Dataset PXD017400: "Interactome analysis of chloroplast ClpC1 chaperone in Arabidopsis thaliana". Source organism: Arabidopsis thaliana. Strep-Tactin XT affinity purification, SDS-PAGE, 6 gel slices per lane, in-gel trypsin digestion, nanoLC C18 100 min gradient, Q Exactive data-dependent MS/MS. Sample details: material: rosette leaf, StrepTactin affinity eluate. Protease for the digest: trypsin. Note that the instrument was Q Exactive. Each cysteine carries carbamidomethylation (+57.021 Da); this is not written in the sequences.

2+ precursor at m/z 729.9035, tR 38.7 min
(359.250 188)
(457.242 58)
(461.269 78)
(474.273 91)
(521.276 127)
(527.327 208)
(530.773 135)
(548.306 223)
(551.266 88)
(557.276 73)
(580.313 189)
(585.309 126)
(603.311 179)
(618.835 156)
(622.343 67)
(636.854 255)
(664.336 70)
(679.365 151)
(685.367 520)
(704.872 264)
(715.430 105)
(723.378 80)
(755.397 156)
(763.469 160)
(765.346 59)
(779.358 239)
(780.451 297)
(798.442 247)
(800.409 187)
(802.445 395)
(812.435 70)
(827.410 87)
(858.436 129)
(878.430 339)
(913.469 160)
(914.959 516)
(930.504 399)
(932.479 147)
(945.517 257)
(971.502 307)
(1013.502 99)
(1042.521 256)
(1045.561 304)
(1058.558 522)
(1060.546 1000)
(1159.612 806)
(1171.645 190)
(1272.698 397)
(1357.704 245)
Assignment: SVIVDFIHSLNSK (confidence 0.99)
PTMs: none
Chemical formula: C66H107N17O20
Cleavages seen: 8 of 12
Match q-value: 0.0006
Species: Arabidopsis thaliana
Fragment assignments: y4 461.269; y9^2+ 530.773; y5 548.306; y10^2+ 580.313; y11^2+ 636.854; y6 685.367; y7 798.442; y8 945.517; y9-H2O 1042.521; y9 1060.546; y10 1159.612; y11 1272.698